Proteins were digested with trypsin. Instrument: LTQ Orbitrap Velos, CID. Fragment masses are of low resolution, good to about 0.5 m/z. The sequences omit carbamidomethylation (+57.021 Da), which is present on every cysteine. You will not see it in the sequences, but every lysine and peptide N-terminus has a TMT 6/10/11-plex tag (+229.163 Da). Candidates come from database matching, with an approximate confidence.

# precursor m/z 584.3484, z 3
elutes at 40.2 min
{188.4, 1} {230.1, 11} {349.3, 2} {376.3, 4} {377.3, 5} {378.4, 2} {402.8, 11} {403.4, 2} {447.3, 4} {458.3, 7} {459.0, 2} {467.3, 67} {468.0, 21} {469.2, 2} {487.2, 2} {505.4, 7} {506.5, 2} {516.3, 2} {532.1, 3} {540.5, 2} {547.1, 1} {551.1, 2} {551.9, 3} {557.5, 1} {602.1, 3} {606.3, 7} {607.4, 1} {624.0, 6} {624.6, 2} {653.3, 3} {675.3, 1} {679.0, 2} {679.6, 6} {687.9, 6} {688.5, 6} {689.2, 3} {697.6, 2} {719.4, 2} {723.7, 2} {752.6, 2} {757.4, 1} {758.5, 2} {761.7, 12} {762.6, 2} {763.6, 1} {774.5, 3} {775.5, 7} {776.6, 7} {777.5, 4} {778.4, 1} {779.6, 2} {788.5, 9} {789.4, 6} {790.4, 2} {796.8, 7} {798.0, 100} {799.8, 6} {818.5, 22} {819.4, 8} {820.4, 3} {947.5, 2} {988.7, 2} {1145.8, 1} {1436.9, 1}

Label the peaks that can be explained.
- y1 +K, 376.3
- y2 +A, 447.3
- y3^2+ +K, 402.8
- y4^2+ +E, 467.3
- y7^2+ +TPD, 624.0
- y8^2+ +Q, 687.9
- b1 +F, 377.3
- b2 +Q, 505.4
- b3 +T, 606.3
- b5 +PD, 818.5
- b6 +E, 947.5
- y8-18^2+, 679.0
- b1 13C, 378.4
- b2 13C, 506.5
- b3 13C, 607.4
- b5 13C, 819.4

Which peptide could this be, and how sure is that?
FQTPDEKAK (0.99)